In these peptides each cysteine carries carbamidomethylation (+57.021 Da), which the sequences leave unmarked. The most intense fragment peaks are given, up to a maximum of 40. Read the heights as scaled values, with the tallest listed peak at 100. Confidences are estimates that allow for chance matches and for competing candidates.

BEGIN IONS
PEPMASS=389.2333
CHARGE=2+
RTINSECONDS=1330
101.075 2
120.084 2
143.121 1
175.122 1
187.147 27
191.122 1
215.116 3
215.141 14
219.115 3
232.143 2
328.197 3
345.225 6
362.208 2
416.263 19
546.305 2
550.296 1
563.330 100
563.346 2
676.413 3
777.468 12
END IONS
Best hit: TLFALGR
Probability correct: 99%
Elemental formula: C36H60N10O9
Precursor mass error: -3.1 ppm
Intensity explained: 95%
Bonds covered: 6 of 6
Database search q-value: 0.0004
Annotation: y1+ 175.122 | y2+ 232.143 | y3+ 345.225 | y4+ 416.263 | y5+ 563.330 | y6+ 676.413 | b2+ 215.141 | b3+ 362.208 | y2-NH3+ 215.116 | y3-NH3+ 328.197 | y5-NH3+ 546.305 | a2+ 187.147 | precursor+ 777.468 | internal-FA 219.115

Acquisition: Sample: Taenia hydatigena. Peptides were produced with trypsin as the protease. Data acquired on TripleTOF 5600.